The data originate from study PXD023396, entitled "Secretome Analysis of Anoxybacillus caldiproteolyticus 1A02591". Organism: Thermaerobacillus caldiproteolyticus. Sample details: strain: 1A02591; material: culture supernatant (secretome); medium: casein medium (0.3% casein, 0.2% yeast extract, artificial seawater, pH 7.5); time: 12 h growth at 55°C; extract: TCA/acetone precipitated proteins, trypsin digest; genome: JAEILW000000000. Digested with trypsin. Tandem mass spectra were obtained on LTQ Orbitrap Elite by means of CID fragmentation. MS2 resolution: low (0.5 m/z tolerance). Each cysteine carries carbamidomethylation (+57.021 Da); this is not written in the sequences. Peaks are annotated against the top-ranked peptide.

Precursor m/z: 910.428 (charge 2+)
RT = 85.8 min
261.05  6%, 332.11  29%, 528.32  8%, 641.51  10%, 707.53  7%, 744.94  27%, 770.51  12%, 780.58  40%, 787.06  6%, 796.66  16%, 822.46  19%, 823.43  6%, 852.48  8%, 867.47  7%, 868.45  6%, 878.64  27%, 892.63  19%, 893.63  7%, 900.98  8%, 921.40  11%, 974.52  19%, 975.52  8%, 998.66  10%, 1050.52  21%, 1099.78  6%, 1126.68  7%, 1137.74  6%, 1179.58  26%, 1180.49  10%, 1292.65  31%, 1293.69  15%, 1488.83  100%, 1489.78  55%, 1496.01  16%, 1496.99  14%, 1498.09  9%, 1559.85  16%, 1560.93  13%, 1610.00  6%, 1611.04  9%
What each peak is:
| m/z | ion |
|---|---|
| 261.05 | b2 |
| 332.11 | b3 |
| 528.32 | b5 |
| 641.51 | b6 |
| 707.53 | y6 |
| 744.94 | y13^2+ |
| 770.51 | b7 |
| 780.58 | y14^2+ |
| 822.46 | y7 |
| 823.43 | y7 13C |
| 921.40 | y8 |
| 998.66 | b9 |
| 1050.52 | y9 |
| 1179.58 | y10 |
| 1180.49 | y10 13C |
| 1292.65 | y11 |
| 1293.69 | y11 13C |
| 1488.83 | y13 |
| 1489.78 | y13 13C |
| 1559.85 | y14 |
| 1560.93 | y14 13C |
Top hit: M(+15.99)IAPVLEEVDQEMGDK
Confidence in the match: 0.99
Modified residues: oxidation on M1
Molecular formula: C76H126N18O29S2
Monoisotopic mass: 1818.8380 Da
Intensity explained: 69%
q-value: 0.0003
Residues the ladder does not order: M1-I2, P4-V5, Q11-K16